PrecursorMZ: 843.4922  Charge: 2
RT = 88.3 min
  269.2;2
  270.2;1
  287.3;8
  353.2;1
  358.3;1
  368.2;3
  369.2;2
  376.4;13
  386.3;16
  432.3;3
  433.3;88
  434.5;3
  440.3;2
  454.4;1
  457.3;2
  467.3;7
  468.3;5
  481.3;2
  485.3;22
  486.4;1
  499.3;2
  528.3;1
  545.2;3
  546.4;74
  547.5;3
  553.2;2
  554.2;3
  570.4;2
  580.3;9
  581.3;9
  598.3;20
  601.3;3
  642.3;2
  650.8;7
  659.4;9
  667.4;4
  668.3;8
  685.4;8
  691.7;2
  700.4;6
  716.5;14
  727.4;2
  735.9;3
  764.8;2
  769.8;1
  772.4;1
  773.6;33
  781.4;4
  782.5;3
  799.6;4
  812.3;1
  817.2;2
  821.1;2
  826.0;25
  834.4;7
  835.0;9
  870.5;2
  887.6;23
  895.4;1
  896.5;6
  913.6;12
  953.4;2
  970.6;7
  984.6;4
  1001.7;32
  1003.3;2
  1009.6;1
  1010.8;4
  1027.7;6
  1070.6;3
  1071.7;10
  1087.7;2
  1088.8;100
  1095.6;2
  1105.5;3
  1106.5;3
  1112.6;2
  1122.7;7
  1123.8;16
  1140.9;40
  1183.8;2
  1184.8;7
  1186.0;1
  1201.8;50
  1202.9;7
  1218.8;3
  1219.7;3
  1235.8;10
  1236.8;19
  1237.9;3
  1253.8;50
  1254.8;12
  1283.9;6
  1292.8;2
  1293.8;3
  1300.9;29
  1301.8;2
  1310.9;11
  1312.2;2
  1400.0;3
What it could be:
1) NTAVVISNNGGIIGK[TMT6plex], 0.99
Chemical formula: C70[13C]4H129N20[15N]O23; Theoretical neutral mass: 1684.9675 Da; Mass error: +1.4 ppm; Intensity explained: 84%; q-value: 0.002
Annotated peaks: b3 at 287.3, b4-18 at 368.2, y1 at 376.4, b4 at 386.3, y2 at 433.3, y2 iso1 at 434.5, b5-18 at 467.3, b5 at 485.3, b5 iso1 at 486.4, y3 at 546.4, y3 iso1 at 547.5, a6 at 570.4, b6-18 at 580.3, b6-17 at 581.3, b6 at 598.3, y4 at 659.4, b7-18 at 667.4, b7 at 685.4, y5 at 716.5, y6 at 773.6, b8 at 799.6, y7 at 887.6, b9-17 at 896.5, b9 at 913.6, b10 at 970.6, y8-17 at 984.6, y8 at 1001.7, b11-18 at 1009.6, b11 at 1027.7, y9-18 at 1070.6, y9-17 at 1071.7, y9 at 1088.8, a12 at 1112.6, b12-18 at 1122.7, b12-17 at 1123.8, b12 at 1140.9, y10-17 at 1184.8, y10 at 1201.8, y10 iso1 at 1202.9, b13-18 at 1235.8, b13-17 at 1236.8, b13-17 iso1 at 1237.9, b13 at 1253.8, b13 iso1 at 1254.8, y11-17 at 1283.9, b14-18 at 1292.8, b14-17 at 1293.8, y11 at 1300.9, y11 iso1 at 1301.8, b14 at 1310.9, y12 at 1400.0

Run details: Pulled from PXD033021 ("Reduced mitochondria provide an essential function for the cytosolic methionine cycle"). Source species: Paratrimastix pyriformis. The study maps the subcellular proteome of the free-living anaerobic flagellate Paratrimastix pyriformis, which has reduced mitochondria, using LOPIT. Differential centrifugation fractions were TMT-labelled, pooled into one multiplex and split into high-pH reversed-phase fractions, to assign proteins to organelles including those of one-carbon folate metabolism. The sample: material: cells; tmt channels: differential centrifugation subcellular fractions (LOPIT). The sample was digested using trypsin. MS/MS on Orbitrap Fusion, fragmentation by CID. Low-resolution MS/MS; allow 0.5 m/z on fragment masses.